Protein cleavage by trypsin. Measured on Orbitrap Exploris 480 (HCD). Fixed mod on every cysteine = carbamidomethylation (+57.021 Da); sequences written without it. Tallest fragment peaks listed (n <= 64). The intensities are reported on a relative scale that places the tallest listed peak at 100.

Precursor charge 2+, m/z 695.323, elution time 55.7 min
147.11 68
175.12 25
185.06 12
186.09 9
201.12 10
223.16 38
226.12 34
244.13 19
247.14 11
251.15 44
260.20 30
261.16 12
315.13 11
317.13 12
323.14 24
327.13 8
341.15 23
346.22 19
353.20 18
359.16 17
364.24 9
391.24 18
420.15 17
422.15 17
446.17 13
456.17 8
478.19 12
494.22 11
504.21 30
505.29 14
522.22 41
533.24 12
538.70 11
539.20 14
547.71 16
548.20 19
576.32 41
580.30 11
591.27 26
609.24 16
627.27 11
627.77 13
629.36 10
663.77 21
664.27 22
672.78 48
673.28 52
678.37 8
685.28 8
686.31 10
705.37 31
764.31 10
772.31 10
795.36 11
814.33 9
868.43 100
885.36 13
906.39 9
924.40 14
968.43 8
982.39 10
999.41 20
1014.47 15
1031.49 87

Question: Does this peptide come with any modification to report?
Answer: Yes, as follows: deamidation on N2.

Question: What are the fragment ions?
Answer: [(147.11, "y1+"), (260.20, "y2+"), (391.24, "y3+"), (576.32, "y5+"), (868.43, "y7+"), (1031.49, "y8+"), (359.16, "b3+"), (522.22, "b4+"), (814.33, "b6+"), (885.36, "b7+"), (999.41, "b8+"), (1014.47, "y8-NH3+"), (341.15, "b3-H2O+"), (504.21, "b4-H2O+"), (982.39, "b8-NH3+"), (494.22, "a4+"), (186.09, "internal AN"), (244.13, "internal N[Deamidated]K"), (315.13, "internal EAN"), (317.13, "internal ANM"), (327.13, "internal YY"), (446.17, "internal EANM"), (478.19, "internal YEAN")]

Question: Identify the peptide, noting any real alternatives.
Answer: DN[Deamidated]KYYEANMIK 99%

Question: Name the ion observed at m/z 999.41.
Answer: The peak at m/z 999.41 is the ion b8+, which here means the first 8 residues (DNKYYEAN), charge 1+.